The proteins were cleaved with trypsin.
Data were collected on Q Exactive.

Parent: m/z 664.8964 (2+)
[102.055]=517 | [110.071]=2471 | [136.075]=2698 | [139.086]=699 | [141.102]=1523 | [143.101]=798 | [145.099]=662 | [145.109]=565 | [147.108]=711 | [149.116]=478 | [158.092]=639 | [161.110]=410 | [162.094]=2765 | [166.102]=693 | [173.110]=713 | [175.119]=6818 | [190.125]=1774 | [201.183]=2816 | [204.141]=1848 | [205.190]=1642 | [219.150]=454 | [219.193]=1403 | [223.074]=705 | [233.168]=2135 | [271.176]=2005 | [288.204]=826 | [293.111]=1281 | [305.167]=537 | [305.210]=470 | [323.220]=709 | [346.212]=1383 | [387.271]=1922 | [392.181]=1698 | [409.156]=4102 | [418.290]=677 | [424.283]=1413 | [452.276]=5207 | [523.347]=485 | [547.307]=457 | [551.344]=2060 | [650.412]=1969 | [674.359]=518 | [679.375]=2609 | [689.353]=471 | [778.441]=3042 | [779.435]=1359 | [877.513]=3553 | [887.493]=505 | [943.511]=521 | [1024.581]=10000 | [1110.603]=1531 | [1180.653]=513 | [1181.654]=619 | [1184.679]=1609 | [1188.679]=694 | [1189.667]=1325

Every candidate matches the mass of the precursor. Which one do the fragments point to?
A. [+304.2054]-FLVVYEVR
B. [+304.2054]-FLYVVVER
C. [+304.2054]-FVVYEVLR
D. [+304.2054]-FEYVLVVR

C, that is, [+304.2054]-FVVYEVLR. The number of matched b and y ions is 3 for A, 3 for B, 9 for C and 3 for D.

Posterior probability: 0.98
Annotated peaks:
ion	m/z
Imm-E	102.06
Imm-Y	136.08
y1-NH3	158.09
y1	175.12
y2-NH3	271.18
y2	288.20
tag ion	305.21
y3	387.27
internal-VYE	392.18
a1	424.28
b1	452.28
a2	523.35
b2	551.34
b3	650.41
y5	679.38
y6	778.44
y7	877.51